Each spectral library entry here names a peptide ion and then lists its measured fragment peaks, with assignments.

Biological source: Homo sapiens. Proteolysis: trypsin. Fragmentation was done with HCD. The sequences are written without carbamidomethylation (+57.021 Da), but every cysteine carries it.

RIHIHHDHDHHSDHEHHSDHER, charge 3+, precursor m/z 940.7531
110.072 | 1% (immonium H)
175.119 | 7% (y_1+)
211.823 | 2%
211.829 | 9%
441.220 | 23% (y_3+)
520.336 | 2% (b_4+)
556.248 | 2% (y_4+)
581.288 | 3% (b_9++)
592.253 | 5% (y_9++)
635.820 | 1%
643.279 | 3% (y_5+)
649.817 | 3% (b_10++)
657.394 | 2% (b_5+)
693.284 | 2% (y_11++)
704.349 | 2%
706.067 | 2%
718.345 | 3% (b_11++)
743.287 | 2%
761.812 | 6% (y_12++)
780.339 | 4% (y_6+)
794.453 | 3% (b_6+)
810.369 | 2% (b_13-H2O++)
810.871 | 2% (b_13-H2O++ isotope)
819.376 | 21% (b_13++)
821.336 | 4% (y_13-H2O++)
830.342 | 37% (y_13++)
878.899 | 1% (b_14-H2O++)
887.854 | 2% (y_14++)
887.904 | 2% (b_14++)
909.481 | 24% (b_7+)
914.075 | 2%
917.398 | 8% (y_7+)
920.418 | 2%
920.741 | 2%
922.062 | 1%
927.077 | 2%
928.745 | 5%
934.747 | 51% (precursor-H2O+++)
935.081 | 100% (precursor-NH3+++)
943.421 | 1% (b_15-H2O++)
947.380 | 4% (y_15-H2O++)
952.426 | 6% (b_15++)
956.385 | 20% (y_15++)
1013.897 | 2% (y_16++)
1020.955 | 4% (b_16++)
1046.440 | 2% (y_8+)
1046.537 | 3% (b_8+)
1082.426 | 2% (y_17++)
1089.483 | 3% (b_17++)
1150.959 | 2% (y_18++)
1161.566 | 26% (b_9+)
1181.510 | 2% (b_19-H2O++)
1182.011 | 5% (b_19-NH3++)
1183.500 | 15% (y_9+)
1190.514 | 17% (b_19++)
1219.462 | 2%
1298.626 | 3% (b_10+)
1323.568 | 3% (b_21++)
1324.066 | 6% (y_21-NH3++)
1332.573 | 2% (y_21++)
1385.558 | 4% (y_11+)
1637.745 | 3% (b_13+)
How sure: confident, 99%